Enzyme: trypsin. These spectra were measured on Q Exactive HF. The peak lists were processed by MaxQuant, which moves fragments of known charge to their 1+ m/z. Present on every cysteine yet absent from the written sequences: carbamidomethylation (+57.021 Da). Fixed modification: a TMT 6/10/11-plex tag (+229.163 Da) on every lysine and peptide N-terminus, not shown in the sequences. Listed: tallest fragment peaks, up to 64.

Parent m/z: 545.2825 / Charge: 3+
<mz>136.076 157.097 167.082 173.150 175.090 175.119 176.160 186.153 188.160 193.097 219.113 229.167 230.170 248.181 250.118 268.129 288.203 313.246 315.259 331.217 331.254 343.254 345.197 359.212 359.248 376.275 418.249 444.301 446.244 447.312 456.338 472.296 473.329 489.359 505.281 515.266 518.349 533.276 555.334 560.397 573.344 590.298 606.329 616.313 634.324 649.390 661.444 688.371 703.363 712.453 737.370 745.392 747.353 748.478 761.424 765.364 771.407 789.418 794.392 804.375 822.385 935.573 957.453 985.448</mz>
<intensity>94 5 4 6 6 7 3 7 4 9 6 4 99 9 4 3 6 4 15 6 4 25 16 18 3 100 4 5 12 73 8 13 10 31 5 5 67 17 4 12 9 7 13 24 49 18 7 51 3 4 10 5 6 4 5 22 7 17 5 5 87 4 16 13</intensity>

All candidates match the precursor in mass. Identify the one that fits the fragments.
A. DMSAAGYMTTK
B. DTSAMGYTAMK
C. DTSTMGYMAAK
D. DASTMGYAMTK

Candidate C, DTSTMGYMAAK. b and y ion matches: 2 for A, 4 for B, 11 for C and 2 for D.

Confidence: almost certain
Peak assignments:
376.28  y1
230.17  cleaved tag
136.08  immonium Y
822.39  b6
447.31  y2
518.35  y3
634.32  b4
616.31  b4-H2O
765.36  b5
649.39  y4
533.28  b3
345.20  b1
957.45  a7
606.33  a4
985.45  b7
446.24  b2
737.37  a5
747.35  b5-H2O
515.27  b3-H2O
794.39  a6
505.28  a3
804.38  b6-H2O
418.25  a2
359.25  y1-NH3